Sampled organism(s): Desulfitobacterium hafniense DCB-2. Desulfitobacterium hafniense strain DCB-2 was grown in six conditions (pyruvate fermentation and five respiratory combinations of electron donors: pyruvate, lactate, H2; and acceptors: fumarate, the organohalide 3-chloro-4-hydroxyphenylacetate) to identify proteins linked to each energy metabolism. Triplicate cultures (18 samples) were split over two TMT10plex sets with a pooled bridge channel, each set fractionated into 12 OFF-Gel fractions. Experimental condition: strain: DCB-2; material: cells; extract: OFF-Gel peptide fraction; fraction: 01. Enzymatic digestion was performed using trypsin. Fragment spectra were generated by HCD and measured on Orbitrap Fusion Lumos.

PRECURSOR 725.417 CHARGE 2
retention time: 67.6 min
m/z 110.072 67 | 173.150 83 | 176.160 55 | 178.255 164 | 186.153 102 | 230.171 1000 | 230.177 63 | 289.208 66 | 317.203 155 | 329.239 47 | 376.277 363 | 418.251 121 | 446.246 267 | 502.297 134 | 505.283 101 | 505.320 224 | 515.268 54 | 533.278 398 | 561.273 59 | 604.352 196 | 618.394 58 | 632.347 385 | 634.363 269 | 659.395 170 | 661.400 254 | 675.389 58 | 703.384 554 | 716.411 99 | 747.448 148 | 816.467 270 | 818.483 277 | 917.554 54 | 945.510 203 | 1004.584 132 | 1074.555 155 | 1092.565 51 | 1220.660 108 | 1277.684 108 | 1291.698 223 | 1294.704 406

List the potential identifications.
[+229.1629]-SESVAIEEK[+229.1629] (confident)

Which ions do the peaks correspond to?
230.171 [cleaved tag] | 289.208 [a1] | 317.203 [b1] | 376.277 [y1] | 418.251 [a2] | 446.246 [b2] | 505.283 [a3] | 505.320 [y2] | 515.268 [b3-18] | 533.278 [b3] | 604.352 [a4] | 632.347 [b4] | 634.363 [y3] | 675.389 [a5] | 703.384 [b5] | 716.411 [parent-18^2+] | 747.448 [y4] | 816.467 [b6] | 818.483 [y5] | 917.554 [y6] | 945.510 [b7] | 1004.584 [y7] | 1074.555 [b8]

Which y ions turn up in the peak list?
y1, y2, y3, y4, y5, y6 and y7.

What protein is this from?
Methyl-accepting chemotaxis sensory transducer (Dhaf_4888, B8G0E6), residues 386 to 394.

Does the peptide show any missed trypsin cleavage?
It has none.

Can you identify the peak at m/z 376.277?
The annotation at m/z 376.277 is y1, which stands for the last residue (K), charge 1+.